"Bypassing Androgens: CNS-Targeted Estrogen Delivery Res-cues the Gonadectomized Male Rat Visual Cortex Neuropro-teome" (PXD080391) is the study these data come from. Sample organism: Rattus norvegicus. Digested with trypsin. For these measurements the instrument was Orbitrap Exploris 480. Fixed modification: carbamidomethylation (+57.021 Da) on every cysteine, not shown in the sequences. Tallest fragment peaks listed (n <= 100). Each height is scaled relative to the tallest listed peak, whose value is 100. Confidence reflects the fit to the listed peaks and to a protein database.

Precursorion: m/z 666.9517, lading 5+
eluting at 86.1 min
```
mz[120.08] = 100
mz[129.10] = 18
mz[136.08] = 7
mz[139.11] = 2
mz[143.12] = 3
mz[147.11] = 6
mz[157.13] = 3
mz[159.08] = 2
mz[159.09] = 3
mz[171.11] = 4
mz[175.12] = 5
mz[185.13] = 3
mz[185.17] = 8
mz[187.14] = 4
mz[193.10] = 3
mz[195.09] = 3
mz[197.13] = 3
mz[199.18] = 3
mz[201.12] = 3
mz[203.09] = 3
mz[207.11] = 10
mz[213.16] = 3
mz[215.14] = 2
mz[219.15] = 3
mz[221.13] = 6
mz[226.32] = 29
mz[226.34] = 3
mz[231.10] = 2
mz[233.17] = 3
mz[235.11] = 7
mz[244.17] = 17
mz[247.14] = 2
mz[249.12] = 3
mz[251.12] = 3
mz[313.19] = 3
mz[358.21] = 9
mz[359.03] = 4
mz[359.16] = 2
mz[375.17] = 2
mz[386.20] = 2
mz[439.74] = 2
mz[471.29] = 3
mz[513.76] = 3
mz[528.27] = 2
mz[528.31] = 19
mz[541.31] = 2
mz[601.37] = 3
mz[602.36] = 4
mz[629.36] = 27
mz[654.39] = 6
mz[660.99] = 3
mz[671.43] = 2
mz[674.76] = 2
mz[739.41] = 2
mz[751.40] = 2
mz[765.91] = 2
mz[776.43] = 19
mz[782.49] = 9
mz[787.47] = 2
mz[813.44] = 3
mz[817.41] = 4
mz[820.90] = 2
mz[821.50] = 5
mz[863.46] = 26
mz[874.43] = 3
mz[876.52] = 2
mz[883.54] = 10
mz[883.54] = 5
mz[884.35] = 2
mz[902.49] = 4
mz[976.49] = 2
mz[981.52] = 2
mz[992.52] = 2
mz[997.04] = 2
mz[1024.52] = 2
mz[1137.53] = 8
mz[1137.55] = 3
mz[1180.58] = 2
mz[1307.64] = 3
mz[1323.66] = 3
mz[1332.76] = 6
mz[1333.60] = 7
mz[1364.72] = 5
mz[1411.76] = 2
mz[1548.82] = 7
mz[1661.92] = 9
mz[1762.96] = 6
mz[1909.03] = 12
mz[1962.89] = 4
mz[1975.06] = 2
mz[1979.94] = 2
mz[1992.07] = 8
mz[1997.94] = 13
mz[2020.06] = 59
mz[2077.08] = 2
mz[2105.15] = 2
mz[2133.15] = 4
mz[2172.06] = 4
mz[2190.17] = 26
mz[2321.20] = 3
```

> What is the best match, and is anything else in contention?
ARLEALKTPGTWSHITEQIGMFSFTGLNPK (0.99)

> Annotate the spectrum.
y1+ +K (147.11), y2+ +P (244.17), y3+ +N (358.21), y4+ +L (471.29), y5+ +G (528.31), y6+ +T (629.36), y7+ +F (776.43), y8+ +S (863.46), b5+ (541.31), b6+ +L (654.39), b7+ +K (782.49), b8+ +T (883.54), b13+ (1411.76), b14+ +H (1548.82), b15+ +I (1661.92), b16+ +T (1762.96), b18+ +EQ (2020.06), b19+ +I (2133.15), b20+ +G (2190.17), b21+ +M (2321.20), y1-H2O+ (129.10), y9-H2O+ (992.52), y11-H2O+ (1180.58), b14-H2O++ (765.91), a18+ (1992.07), a19+ (2105.15), int(IG-CO) (143.12), int(AL-CO) (157.13), int(GT) (159.08), int(IG) (171.11), int(AL) (185.13), int(IT-CO) (187.14), int(IT-H2O) (197.13), int(FS-CO) (207.11), int(IT) (215.14), int(FT-CO) (221.13), int(TE) (231.10), int(FS) (235.11), int(FT) (249.12), int(TEQ) (359.16), int(TWS) (375.17), int(TGLN) (386.20), imm(F) (120.08), imm(W) (159.09)

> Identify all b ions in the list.
b5, b6, b7, b8, b13, b14, b15, b16, b18, b19, b20 and b21.